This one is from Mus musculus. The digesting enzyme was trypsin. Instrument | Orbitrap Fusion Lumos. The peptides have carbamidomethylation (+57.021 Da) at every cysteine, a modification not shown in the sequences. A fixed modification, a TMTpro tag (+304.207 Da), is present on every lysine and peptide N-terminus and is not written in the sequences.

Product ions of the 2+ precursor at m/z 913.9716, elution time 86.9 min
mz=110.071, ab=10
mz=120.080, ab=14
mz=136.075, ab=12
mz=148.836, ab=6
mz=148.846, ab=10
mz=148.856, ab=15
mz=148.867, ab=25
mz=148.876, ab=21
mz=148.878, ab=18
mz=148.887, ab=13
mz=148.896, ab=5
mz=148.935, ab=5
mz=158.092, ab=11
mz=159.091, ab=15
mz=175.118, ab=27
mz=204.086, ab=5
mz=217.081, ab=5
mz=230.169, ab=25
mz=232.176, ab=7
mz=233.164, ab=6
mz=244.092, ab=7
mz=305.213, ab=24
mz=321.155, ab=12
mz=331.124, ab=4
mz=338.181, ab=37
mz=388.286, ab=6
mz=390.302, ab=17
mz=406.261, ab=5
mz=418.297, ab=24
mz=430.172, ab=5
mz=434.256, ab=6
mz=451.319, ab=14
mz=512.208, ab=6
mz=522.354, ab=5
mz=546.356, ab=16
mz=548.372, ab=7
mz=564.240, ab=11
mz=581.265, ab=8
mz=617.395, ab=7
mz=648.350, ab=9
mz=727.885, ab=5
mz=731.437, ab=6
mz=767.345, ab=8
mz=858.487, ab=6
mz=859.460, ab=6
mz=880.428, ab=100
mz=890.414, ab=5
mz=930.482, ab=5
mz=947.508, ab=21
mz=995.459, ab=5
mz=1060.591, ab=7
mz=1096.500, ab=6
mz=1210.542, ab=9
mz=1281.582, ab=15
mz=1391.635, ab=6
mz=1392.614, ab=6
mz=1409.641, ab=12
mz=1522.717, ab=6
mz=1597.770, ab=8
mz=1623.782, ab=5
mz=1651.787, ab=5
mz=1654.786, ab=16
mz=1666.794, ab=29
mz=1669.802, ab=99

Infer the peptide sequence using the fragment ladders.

The precursor at m/z 913.9716, charge 2+, has a neutral mass of 1825.929 Da.

y series, C-terminal end first, starting from the mass of water plus a proton (19.018):
y1 175.118: +156.100 = R
y2 338.181: +163.063 = Y
y4 581.265: +243.084 = a mass that would fit D + Q, or E + N, or G + W
y5 767.345: +186.080 = W
y6 880.428: +113.083 = L/I
y7 995.459: +115.031 = D
y8 1096.500: +101.041 = T
y9 1210.542: +114.042 = N
y10 1281.582: +71.040 = A
y11 1409.641: +128.059 = Q
Intact peptide (MH+) less the final y ion: 417.29 = L/I with the terminal +304.21

The b-ion series, read from the N-terminus, with a start of 1.007 (one proton):
b1 418.297: +417.290 = L/I with the terminal +304.21
b2 546.356: +128.059 = Q
b3 617.395: +71.039 = A
b4 731.437: +114.042 = N
b6 947.508: +216.071 = a mass that would fit D + T, or E + S
b7 1060.591: +113.083 = L/I

Reading, N- to C-terminus: LQANTDLW<243.084>YR (unresolved stretches are given as masses). Any L could be I.

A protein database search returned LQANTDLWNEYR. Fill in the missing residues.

NE weighs 243.086, for the gap of 243.084.
The whole peptide comes to 1825.928 Da, against 1825.929 measured.

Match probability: 99%
Fragment matches:
  880.428 y6
  338.181 y2
  175.118 y1
  305.213 intact tag
  418.297 b1
  947.508 b6
  390.302 a1
  546.356 b2
  159.091 imm W
  1281.582 y10
  136.075 imm Y
  1409.641 y11
  321.155 y2-17
  158.092 y1-17
  564.240 y4-17
  1210.542 y9
  581.265 y4
  767.345 y5
  244.092 int NE
  617.395 b3
  1060.591 b7
  1392.614 y11-17
  1391.635 y11-18
  731.437 b4
  1096.500 y8
  995.459 y7
  217.081 int TD
  930.482 b6-17
  430.172 int WNE
  331.124 int NTD